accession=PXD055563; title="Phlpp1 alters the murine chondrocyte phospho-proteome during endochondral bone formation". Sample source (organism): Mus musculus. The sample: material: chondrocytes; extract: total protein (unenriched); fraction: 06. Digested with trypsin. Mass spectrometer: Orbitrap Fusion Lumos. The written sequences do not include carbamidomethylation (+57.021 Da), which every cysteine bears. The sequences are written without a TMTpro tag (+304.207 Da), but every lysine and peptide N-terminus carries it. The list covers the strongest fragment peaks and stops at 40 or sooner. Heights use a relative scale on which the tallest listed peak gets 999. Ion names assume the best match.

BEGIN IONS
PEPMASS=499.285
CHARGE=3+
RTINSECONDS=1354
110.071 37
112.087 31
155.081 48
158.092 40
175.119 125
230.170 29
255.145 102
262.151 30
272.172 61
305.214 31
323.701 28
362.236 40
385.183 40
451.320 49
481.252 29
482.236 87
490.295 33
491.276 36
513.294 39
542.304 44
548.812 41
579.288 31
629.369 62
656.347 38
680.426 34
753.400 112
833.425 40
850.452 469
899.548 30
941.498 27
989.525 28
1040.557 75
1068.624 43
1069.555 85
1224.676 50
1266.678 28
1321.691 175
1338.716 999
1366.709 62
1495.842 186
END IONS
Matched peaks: 850.452 y8, 1495.842 precursor, 175.119 y1, 753.400 y7, 255.145 y2-NH3, 482.236 internal PNAAQ, 629.369 b3-NH3, 272.172 y2, 1224.676 b9, 542.304 y5, 548.812 b8 2+, 833.425 y8-NH3, 158.092 y1-NH3, 362.236 b1, 385.183 internal NAAQ, 513.294 b7 2+, 656.347 y6, 490.295 b2, 305.214 intact tag, 112.087 imm. R-NH3, 579.288 internal PPNAAQ, 989.525 y9-NH3, 323.701 b3 2+
Peptide matches:
  GQRPPNAAQPR 0.99
Matched intensity: 49%
Bond coverage: 10 of 10
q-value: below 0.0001
Neutral mass: 1494.833 Da